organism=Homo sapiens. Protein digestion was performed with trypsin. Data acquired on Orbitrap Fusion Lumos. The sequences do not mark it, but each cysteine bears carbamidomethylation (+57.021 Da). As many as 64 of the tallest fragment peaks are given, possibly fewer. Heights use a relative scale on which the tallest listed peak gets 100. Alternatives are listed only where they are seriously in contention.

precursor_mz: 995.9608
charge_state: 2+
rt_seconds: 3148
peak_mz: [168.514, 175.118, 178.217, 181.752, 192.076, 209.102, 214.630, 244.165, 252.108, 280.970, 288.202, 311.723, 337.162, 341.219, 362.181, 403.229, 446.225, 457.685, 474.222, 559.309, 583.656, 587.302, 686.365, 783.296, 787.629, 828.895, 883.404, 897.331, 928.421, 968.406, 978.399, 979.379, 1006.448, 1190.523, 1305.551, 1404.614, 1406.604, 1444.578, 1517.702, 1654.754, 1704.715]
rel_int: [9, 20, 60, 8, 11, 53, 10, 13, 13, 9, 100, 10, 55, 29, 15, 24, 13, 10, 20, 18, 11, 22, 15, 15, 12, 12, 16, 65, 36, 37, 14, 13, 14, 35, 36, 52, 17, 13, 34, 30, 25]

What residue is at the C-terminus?
Residue: arginine (R).

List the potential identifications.
AHQHLVDFDCHLDDIR
Confidence: 99%

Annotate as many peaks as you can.
175.12 -> y(1), 288.20 -> y(2), 403.23 -> y(3), 928.42 -> y(7), 1190.52 -> y(9), 1305.55 -> y(10), 1404.61 -> y(11), 1517.70 -> y(12), 1654.75 -> y(13), 209.10 -> b(2), 337.16 -> b(3), 474.22 -> b(4), 587.30 -> b(5), 686.37 -> b(6), 883.40 -> y(14)-NH3(2+), 446.23 -> a(4), 559.31 -> a(5)

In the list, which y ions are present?
y1, y2, y3, y7, y9, y10, y11, y12 and y13.

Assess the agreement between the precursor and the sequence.
Compared with the calculated m/z (995.9630), the error amounts to -2.3 ppm.